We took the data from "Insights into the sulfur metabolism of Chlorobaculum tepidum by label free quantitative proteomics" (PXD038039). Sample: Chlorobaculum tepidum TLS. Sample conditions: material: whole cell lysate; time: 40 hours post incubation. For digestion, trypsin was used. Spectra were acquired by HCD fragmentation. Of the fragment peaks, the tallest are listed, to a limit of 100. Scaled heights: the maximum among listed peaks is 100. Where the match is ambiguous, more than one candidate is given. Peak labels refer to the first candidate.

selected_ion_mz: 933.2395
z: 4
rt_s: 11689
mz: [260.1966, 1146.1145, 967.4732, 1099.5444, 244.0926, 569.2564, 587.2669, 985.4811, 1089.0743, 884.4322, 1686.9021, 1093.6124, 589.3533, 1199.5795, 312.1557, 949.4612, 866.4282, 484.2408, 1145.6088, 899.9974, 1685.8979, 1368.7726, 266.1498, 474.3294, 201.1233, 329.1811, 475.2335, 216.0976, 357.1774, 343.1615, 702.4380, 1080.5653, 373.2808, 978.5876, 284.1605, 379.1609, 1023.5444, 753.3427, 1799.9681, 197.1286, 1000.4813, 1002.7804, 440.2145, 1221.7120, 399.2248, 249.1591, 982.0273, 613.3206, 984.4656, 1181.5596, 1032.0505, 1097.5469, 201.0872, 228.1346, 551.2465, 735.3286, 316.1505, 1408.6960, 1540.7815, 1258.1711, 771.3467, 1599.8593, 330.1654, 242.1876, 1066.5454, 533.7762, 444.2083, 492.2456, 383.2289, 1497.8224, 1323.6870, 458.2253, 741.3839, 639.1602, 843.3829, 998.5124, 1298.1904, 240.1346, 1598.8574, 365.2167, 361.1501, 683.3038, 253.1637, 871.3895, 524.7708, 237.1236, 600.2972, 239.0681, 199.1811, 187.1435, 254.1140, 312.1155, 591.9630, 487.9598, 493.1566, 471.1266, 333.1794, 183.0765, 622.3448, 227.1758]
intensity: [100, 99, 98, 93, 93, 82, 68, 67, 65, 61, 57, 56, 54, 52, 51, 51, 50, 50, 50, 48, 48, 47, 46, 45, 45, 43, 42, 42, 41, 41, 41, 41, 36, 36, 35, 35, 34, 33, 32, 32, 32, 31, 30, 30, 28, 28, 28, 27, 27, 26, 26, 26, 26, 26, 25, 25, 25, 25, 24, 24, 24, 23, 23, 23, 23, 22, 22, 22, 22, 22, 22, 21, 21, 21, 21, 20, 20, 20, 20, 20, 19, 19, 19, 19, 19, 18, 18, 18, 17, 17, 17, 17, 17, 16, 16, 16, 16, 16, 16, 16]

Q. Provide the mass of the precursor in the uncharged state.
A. The m/z less the proton mass (1.00728), all multiplied by 4, is 3728.929 Da.

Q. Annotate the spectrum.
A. 260.1966 -> y2 +LK, 373.2808 -> y3 +I, 187.1435 -> y3++, 474.3294 -> y4 +T, 589.3533 -> y5 +D, 702.4380 -> y6 +I, 978.5876 -> y8 +YI, 1093.6124 -> y9 +D, 1221.7120 -> y10 +K, 1368.7726 -> y11 +F, 1497.8224 -> y12 +E, 1598.8574 -> y13 +T, 1685.8979 -> y14 +S, 899.9974 -> y15++ +L, 1032.0505 -> y17++ +TY, 1089.0743 -> y18++ +N, 1145.6088 -> y19++ +L, 1323.6870 -> y22++ +DQL, 201.0872 -> b2 +EA, 458.2253 -> b4 +EK, 587.2669 -> b5 +E, 771.3467 -> b7 +PS, 884.4322 -> b8 +L, 985.4811 -> b9 +T, 1199.5795 -> b11 +VD, 600.2972 -> b11++, 1066.5454 -> b19++, 242.1876 -> y2-H2O, 1023.5444 -> y17-NH3++, 1080.5653 -> y18-NH3++, 183.0765 -> b2-H2O, 312.1155 -> b3-H2O, 440.2145 -> b4-H2O, 569.2564 -> b5-H2O, 753.3427 -> b7-H2O, 866.4282 -> b8-H2O, 967.4732 -> b9-H2O, 484.2408 -> b9-H2O++, 533.7762 -> b10-H2O++, 1181.5596 -> b11-H2O, 199.1811 -> int LL-CO, 201.1233 -> int SL, 216.0976 -> int NT, 227.1758 -> int LL, 228.1346 -> int LN, 244.0926 -> int DQ, 312.1557 -> int IDT-H2O, 316.1505 -> int TVD, 329.1811 -> int AEK, 330.1654 -> int IDT, 343.1615 -> int VDQ, 357.1774 -> int DQL, 361.1501 -> int NTY-H2O, 379.1609 -> int NTY, 399.2248 -> int PSLT, 444.2083 -> int TVDQ, 492.2456 -> int LNTY, 613.3206 -> int PSLTVD, 1146.1145 -> y19++ M+1, 1599.8593 -> y13 M+1, 1686.9021 -> y14 M+1

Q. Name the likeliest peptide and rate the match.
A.
1. EAEKEPSLTVDQLLNTYLSTEFKDYIIDTILK: 99%